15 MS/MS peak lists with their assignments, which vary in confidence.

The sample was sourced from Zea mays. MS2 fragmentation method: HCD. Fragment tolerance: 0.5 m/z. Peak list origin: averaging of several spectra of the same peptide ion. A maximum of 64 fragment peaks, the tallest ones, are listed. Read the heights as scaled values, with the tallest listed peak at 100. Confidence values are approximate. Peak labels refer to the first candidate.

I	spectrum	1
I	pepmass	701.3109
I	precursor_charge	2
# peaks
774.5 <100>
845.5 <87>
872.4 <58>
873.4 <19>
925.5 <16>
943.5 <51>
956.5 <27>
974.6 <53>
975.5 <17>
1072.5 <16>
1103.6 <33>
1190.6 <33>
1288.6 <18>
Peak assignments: 774.5 = y8-H3PO4 | 845.5 = y9-H3PO4 | 872.4 = y8 | 873.4 = y8 M+1 | 925.5 = y9-H2O | 943.5 = y9 | 974.6 = y10-H3PO4 | 975.5 = y10-H3PO4 M+1 | 1072.5 = y10 | 1103.6 = y11-H3PO4 | 1190.6 = y12-H3PO4 | 1288.6 = y12
Ranked matches:
  LSEEATTTAS(ph)PSK, more likely than not
  LSEEATTTASPS(ph)K, less likely
  LSEEATTT(ph)ASPSK, less likely

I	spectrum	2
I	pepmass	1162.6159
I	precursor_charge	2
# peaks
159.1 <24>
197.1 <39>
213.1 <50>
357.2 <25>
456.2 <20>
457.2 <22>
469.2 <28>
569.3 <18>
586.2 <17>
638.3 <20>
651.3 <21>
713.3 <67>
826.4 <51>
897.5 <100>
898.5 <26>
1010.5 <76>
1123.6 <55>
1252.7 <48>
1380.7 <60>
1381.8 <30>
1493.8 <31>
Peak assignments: 457.2 = y4 | 651.3 = b6-NH3 | 713.3 = y6 | 826.4 = y7 | 897.5 = y8 | 898.5 = y8 M+1 | 1010.5 = y9 | 1123.6 = y10 | 1252.7 = y11 | 1380.7 = y12 | 1381.8 = y12 M+1 | 1493.8 = y13
Ranked matches:
  QIPDVDYLQELLAIQQQGPR, highly likely
Mods: none
Chemical formula: C103H166N28O33

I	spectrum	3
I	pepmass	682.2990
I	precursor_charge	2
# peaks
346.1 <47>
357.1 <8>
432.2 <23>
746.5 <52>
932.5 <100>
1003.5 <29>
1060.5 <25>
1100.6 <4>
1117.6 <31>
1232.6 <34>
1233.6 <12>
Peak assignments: 432.2 = b5 or y3 | 746.5 = y6 | 932.5 = y8 | 1003.5 = y9 | 1060.5 = y10 | 1100.6 = y11-NH3 | 1117.6 = y11 | 1232.6 = y12 | 1233.6 = y12 M+1
Ranked matches:
  MDGGAGEEGKQER, almost certain
Mods: none
Chemical formula: C52H86N18O23S

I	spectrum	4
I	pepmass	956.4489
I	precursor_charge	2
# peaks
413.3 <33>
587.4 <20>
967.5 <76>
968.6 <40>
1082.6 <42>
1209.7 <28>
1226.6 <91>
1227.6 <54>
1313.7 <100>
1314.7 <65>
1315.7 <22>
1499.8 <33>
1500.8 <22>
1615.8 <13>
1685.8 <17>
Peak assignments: 413.3 = b4 | 587.4 = y5 | 967.5 = y8 | 968.6 = y8 M+1 | 1082.6 = y9 | 1209.7 = y11-NH3 | 1226.6 = y11 | 1227.6 = y11 M+1 | 1313.7 = y12 | 1314.7 = y12 M+1 | 1499.8 = y13 | 1500.8 = y13 M+1 | 1685.8 = y15
Ranked matches:
  LLADWSGSDGYC(cam)LEIGR, highly likely
Mods: carbamidomethylation on C12
Chemical formula: C83H126N22O28S

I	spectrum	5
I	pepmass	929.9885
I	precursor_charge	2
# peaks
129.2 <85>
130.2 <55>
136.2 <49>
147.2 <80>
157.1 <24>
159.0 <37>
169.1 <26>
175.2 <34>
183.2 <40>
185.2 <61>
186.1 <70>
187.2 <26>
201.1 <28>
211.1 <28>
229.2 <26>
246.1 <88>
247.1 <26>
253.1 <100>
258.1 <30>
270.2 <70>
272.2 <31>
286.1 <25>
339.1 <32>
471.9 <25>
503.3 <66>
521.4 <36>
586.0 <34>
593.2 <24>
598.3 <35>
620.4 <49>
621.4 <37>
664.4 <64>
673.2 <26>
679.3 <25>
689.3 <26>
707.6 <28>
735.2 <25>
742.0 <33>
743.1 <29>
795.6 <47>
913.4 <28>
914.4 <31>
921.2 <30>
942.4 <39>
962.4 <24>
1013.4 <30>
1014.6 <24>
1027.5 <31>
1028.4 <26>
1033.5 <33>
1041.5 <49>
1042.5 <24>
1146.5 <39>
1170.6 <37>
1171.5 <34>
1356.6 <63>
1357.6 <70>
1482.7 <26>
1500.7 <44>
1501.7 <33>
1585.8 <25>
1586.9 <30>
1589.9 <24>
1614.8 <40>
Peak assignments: 129.2 = y1-H2O | 136.2 = imm Y | 147.2 = y1 | 159.0 = imm W | 229.2 = y2-NH3 | 246.1 = y2 | 253.1 = b2-NH3 | 270.2 = b2 | 339.1 = a3 | 503.3 = y5 | 521.4 = b8²⁺ | 593.2 = b5 | 679.3 = b11²⁺ | 689.3 = y7 | 707.6 = b12²⁺ | 795.6 = y14²⁺ | 921.2 = precursor-H2O²⁺ | 942.4 = b7 | 1041.5 = b8 | 1042.5 = b8 M+1 | 1170.6 = b9 | 1171.5 = b9 M+1 | 1356.6 = b11 | 1482.7 = b13-H2O | 1500.7 = b13 | 1501.7 = b13 M+1 | 1585.8 = a14 | 1589.9 = y14
Ranked matches:
  LRPPEYWVEADGSIVK, almost certain
Mods: none
Chemical formula: C86H131N21O25

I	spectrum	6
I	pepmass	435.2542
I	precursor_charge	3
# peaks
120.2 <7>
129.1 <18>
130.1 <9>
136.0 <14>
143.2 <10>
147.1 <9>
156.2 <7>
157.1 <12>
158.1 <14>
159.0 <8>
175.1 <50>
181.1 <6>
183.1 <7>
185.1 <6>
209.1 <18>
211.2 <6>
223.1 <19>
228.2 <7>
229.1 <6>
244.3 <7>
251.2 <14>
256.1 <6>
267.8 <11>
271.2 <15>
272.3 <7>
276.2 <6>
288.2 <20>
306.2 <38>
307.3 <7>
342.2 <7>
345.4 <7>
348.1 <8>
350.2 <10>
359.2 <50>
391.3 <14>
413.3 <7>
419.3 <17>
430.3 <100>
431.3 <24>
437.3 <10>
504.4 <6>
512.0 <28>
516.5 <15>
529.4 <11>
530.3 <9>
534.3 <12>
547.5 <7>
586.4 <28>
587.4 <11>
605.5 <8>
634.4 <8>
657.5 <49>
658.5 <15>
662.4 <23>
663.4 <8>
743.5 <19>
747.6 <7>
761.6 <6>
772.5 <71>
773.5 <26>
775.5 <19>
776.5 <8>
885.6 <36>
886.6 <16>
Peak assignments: 158.1 = y1-NH3 | 175.1 = y1 | 183.1 = a2 | 211.2 = b2 | 271.2 = y2-NH3 | 288.2 = y2 | 342.2 = y3-NH3 | 359.2 = y3 | 391.3 = a4 | 413.3 = y4-NH3 | 419.3 = b4 | 430.3 = y4 | 431.3 = y4 M+1 | 504.4 = a5 | 512.0 = y10²⁺ | 529.4 = y5 | 547.5 = y11²⁺ | 586.4 = y6 | 587.4 = y6 M+1 | 657.5 = y7 | 658.5 = y7 M+1 | 772.5 = y8 | 773.5 = y8 M+1 | 775.5 = b8 | 776.5 = b8 M+1 | 885.6 = y9 | 886.6 = y9 M+1
Ranked matches:
  LPAHIDAGVAALR, almost certain
Mods: none
Chemical formula: C58H98N18O16

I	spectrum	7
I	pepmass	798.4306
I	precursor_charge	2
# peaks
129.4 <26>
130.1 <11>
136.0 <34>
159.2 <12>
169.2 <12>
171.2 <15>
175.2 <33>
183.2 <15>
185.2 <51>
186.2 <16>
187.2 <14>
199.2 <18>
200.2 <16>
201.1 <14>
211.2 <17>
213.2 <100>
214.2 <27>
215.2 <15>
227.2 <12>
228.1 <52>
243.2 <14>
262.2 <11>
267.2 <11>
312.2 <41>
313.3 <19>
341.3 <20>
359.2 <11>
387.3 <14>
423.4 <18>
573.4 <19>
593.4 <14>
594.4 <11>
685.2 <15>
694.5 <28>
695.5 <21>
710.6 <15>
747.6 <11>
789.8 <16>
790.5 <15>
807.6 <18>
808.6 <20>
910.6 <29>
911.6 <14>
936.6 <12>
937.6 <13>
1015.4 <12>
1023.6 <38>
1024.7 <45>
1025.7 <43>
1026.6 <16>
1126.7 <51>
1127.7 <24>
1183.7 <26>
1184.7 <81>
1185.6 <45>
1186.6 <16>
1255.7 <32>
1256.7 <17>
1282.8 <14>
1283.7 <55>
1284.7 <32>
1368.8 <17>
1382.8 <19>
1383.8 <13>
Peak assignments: 159.2 = imm W | 175.2 = y1 | 211.2 = b2-NH3 | 228.1 = b2 | 341.3 = b3 | 387.3 = y3 | 573.4 = y4 | 685.2 = y11²⁺ | 710.6 = y5 | 789.8 = precursor-H2O²⁺ | 910.6 = y7 | 911.6 = y7 M+1 | 1023.6 = b9 | 1025.7 = y8 | 1026.6 = y8 M+1 | 1126.7 = y9 | 1127.7 = y9 M+1 | 1255.7 = y10 | 1256.7 = y10 M+1 | 1368.8 = y11
Ranked matches:
  LNLETDISHWIVR, almost certain
Mods: none
Chemical formula: C72H114N20O21

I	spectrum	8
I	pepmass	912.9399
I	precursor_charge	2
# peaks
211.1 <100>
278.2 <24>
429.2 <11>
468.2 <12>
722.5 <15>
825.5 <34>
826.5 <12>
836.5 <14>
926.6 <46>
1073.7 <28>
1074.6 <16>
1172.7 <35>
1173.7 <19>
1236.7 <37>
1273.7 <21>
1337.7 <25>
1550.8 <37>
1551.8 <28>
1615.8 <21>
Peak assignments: 211.1 = b2 | 825.5 = y7 | 826.5 = y7 M+1 | 926.6 = y8 | 1073.7 = y9 | 1074.6 = y9 M+1 | 1236.7 = y10 | 1337.7 = y11
Ranked matches:
  PIYNTYM(ox)TLLDSYSK, highly likely
Mods: oxidation on M7
Chemical formula: C83H125N17O27S

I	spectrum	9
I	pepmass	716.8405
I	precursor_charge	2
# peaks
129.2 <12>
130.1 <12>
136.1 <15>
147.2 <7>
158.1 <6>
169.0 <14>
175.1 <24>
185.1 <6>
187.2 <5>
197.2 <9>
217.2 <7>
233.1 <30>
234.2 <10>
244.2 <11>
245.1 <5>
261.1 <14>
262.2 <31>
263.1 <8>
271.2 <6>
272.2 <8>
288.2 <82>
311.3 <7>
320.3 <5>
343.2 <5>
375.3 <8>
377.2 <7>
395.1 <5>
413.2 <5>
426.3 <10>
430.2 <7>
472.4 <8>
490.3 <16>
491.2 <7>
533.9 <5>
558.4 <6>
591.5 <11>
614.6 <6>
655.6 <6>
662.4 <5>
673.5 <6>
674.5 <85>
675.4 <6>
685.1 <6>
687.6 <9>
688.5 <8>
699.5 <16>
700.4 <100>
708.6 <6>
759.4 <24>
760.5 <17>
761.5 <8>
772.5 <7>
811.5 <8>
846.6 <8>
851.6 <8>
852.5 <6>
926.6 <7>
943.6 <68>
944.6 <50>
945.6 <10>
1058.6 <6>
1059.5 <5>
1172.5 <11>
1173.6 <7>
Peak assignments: 158.1 = y1-NH3 | 175.1 = y1 | 233.1 = a2 | 244.2 = y2-H2O or b2-NH3 | 261.1 = b2 | 262.2 = y2 | 375.3 = b3 | 377.2 = y3 | 490.3 = y4 or b4 | 591.5 = y5 | 662.4 = y6 | 674.5 = b6 | 675.4 = b6 M+1 | 759.4 = y7 | 846.6 = y8 | 943.6 = y9 | 944.6 = y9 M+1 | 1058.6 = y10 | 1172.5 = y11 | 1173.6 = y11 M+1
Ranked matches:
  M(ox)LNDPSPATLDSR, almost certain
Mods: oxidation on M1
Chemical formula: C58H97N17O23S

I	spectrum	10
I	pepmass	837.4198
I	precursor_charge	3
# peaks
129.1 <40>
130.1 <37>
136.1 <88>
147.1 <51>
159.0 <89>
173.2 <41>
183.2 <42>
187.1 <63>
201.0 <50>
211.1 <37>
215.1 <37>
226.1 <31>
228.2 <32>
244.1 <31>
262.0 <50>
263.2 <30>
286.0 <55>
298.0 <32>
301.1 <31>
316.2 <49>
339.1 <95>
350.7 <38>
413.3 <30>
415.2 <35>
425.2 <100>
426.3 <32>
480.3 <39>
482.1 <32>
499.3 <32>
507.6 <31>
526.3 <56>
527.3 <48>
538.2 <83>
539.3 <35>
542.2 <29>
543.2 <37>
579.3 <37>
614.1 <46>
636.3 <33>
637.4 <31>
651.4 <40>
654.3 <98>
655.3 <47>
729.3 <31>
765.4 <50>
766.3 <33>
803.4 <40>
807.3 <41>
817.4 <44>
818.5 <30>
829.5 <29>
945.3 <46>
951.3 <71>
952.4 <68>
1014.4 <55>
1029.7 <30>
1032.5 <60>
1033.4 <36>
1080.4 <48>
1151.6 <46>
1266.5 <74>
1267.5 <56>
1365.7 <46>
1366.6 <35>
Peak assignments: 136.1 = imm Y | 147.1 = y1 | 159.0 = imm W | 173.2 = a2 | 201.0 = b2 | 262.0 = y2 | 316.2 = b3 | 413.3 = b4 | 425.2 = y3 | 426.3 = y3 M+1 | 526.3 = b5 | 538.2 = y4 | 539.3 = y4 M+1 | 636.3 = b6-H2O | 651.4 = y5 | 654.3 = b6 | 655.3 = b6 M+1 | 765.4 = y6 | 817.4 = b7 | 951.3 = y7 | 1014.4 = b9-H2O | 1032.5 = b9 | 1033.4 = b9 M+1 | 1080.4 = y8 | 1151.6 = y9 | 1266.5 = y10 | 1267.5 = y10 M+1 | 1365.7 = y11 | 1366.6 = y11 M+1
Ranked matches:
  LSDPLQYQSIVDAEWNIIYDK, almost certain
Mods: none
Chemical formula: C115H172N26O37

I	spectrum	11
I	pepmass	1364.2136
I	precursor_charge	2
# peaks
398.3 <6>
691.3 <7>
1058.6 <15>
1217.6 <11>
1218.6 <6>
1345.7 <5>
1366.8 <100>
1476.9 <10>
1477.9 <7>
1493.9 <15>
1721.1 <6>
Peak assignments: 1058.6 = y9 | 1217.6 = b11-NH3 | 1218.6 = b11-NH3 M+1 | 1345.7 = b12-NH3 | 1476.9 = y13-NH3 | 1477.9 = y13-NH3 M+1 | 1493.9 = y13 | 1721.1 = y15
Ranked matches:
  QAVVEYSTENLQPPILTIEDAIQR, about even

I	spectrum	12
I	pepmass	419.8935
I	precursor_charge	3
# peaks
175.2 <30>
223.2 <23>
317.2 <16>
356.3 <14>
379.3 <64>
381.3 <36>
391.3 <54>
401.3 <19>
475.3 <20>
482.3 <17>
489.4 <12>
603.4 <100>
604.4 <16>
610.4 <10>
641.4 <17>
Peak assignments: 391.3 = y3 | 475.3 = b4-NH3 | 489.4 = y4-NH3 | 603.4 = y5 | 604.4 = y5 M+1
Ranked matches:
  LLHQYPDIMK, about even

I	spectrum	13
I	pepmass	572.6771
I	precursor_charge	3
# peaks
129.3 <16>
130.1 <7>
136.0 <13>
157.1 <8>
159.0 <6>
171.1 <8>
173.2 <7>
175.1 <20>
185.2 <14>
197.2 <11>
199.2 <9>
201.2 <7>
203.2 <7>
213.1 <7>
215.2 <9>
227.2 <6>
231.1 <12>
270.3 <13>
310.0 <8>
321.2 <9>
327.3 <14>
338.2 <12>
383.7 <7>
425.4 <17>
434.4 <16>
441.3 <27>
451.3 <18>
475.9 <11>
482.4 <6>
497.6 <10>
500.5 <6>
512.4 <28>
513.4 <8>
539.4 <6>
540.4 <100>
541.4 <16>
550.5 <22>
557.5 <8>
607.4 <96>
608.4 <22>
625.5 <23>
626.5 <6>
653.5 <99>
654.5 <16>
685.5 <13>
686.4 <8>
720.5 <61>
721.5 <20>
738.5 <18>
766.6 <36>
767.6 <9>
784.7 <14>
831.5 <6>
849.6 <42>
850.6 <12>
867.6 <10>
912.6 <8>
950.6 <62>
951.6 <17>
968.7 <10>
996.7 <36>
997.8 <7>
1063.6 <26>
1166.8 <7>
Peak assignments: 175.1 = y1 | 321.2 = y2-NH3 | 327.3 = b3 | 338.2 = y2 | 383.7 = b7²⁺ | 425.4 = y7²⁺ or b8-H2O²⁺ | 434.4 = b8²⁺ | 441.3 = b4 | 451.3 = y3 | 475.9 = y8²⁺ | 512.4 = a5 | 540.4 = b5 | 541.4 = b5 M+1 | 550.5 = y4 | 607.4 = y5 | 608.4 = y5 M+1 | 625.5 = a6 | 653.5 = b6 | 654.5 = b6 M+1 | 720.5 = y6 | 721.5 = y6 M+1 | 766.6 = b7 | 767.6 = b7 M+1 | 831.5 = y7-H2O | 849.6 = y7 | 850.6 = y7 M+1 | 867.6 = b8 | 950.6 = y8 | 951.6 = y8 M+1 | 996.7 = b9 | 997.8 = b9 M+1 | 1063.6 = y9 | 1166.8 = b11
Ranked matches:
  RAVNVLITEIGVIYR, almost certain
Mods: none
Chemical formula: C78H134N22O21

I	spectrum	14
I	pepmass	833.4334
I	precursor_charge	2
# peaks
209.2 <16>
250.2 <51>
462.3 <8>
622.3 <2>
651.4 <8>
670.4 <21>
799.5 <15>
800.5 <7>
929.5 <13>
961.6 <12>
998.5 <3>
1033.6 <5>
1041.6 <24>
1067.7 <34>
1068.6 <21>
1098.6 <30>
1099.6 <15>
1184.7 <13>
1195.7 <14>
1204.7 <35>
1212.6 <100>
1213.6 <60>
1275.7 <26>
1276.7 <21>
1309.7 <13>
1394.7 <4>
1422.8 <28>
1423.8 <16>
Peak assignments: 250.2 = a2 | 462.3 = b4 | 670.4 = b6 | 799.5 = b7 | 800.5 = b7 M+1 | 1041.6 = b9 | 1067.7 = y10 | 1068.6 = y10 M+1 | 1098.6 = b10 | 1099.6 = b10 M+1 | 1184.7 = a11 | 1195.7 = b11-NH3 | 1204.7 = y11 | 1212.6 = b11 | 1213.6 = b11 M+1 | 1275.7 = y12 | 1276.7 = y12 M+1 | 1309.7 = b12 | 1394.7 = a13 | 1422.8 = b13 | 1423.8 = b13 M+1
Ranked matches:
  NYIAHAEELGNPIPK, almost certain
Mods: none
Chemical formula: C75H116N20O23

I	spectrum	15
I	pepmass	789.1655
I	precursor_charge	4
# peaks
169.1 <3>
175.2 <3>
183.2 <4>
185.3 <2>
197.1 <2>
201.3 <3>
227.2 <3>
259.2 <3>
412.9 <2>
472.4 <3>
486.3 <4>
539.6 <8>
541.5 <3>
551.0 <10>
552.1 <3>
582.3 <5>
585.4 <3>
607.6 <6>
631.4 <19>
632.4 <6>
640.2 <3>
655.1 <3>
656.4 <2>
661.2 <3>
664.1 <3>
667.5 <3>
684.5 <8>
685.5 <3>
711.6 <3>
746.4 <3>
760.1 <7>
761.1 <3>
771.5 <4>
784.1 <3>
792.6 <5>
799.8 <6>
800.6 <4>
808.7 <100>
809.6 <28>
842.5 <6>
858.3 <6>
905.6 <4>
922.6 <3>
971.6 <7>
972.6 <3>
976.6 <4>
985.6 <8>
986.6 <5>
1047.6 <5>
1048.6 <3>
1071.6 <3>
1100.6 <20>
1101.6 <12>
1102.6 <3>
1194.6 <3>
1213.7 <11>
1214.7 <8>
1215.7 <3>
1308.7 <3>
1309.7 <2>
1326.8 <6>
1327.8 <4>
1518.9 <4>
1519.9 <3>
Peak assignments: 175.2 = y1 | 472.4 = b4 | 551.0 = b10²⁺ | 585.4 = b5 | 607.6 = b11²⁺ | 631.4 = y5 | 632.4 = y5 M+1 | 664.1 = b12²⁺ | 684.5 = b6 | 685.5 = b6 M+1 | 746.4 = y6 | 760.1 = y13²⁺ | 771.5 = b7 | 808.7 = y14²⁺ | 842.5 = b8 | 905.6 = y16-H2O²⁺ | 976.6 = y8 | 1047.6 = y9 | 1048.6 = y9 M+1 | 1100.6 = b10 | 1101.6 = b10 M+1 | 1194.6 = y10 | 1213.7 = b11 | 1214.7 = b11 M+1 | 1326.8 = b12 | 1327.8 = b12 M+1 | 1518.9 = y13 | 1519.9 = y13 M+1
Ranked matches:
  REGELVSAEELLLVPPLNFAMVDHGVYR, almost certain
Mods: none
Chemical formula: C142H225N37O42S